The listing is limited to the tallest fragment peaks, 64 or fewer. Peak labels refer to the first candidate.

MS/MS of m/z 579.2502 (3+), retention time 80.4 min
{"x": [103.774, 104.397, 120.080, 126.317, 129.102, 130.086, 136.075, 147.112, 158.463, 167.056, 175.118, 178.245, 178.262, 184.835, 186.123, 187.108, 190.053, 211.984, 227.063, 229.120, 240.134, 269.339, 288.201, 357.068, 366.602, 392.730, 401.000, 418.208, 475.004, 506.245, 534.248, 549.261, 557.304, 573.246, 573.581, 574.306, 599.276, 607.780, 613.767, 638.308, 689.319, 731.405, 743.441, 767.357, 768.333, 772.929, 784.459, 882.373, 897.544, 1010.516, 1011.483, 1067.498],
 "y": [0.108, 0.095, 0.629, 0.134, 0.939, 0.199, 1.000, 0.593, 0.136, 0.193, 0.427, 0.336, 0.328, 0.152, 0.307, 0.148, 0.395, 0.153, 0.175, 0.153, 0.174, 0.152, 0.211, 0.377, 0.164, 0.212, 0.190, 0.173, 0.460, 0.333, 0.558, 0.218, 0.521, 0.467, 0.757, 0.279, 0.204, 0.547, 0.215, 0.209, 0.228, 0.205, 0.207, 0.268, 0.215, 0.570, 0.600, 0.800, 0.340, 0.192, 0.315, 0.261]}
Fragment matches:
120.080,immonium F
136.075,immonium Y
175.118,y1
227.063,b2-NH3
534.248,y8 2+
573.246,precursor-H2O 3+
573.581,precursor-NH3 3+
599.276,y9-NH3 2+
607.780,y9 2+
638.308,y4
689.319,y10 2+
767.357,y5
882.373,y6
1067.498,y8
Candidate: QDDYFGKDENYWR - 99%
Modified residues: none | Theoretical neutral mass: 1734.7274 Da | Error: +0.8 ppm | Measured neutral mass: 1734.729 Da

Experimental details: Conditions of this sample: organism: Saccharomyces cerevisiae. The digestion used trypsin. Fragmentation was carried out by HCD.